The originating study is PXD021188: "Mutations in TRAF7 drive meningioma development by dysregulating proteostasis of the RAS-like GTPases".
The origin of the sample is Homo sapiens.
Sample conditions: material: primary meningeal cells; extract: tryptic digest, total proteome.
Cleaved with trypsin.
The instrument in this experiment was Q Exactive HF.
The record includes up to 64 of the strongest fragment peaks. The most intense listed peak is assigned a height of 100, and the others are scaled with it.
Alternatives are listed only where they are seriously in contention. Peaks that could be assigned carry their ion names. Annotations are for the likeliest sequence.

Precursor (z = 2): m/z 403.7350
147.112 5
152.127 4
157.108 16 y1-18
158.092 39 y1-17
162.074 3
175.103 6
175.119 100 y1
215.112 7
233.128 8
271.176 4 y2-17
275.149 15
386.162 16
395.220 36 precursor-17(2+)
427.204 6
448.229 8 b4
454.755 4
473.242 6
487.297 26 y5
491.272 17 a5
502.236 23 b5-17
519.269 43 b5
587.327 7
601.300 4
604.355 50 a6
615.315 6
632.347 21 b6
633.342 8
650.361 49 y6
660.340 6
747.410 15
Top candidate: RYAGALR
Probability: 99%
Mass error: -0.5 ppm; Intensity explained: 78%; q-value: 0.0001; Species: Homo sapiens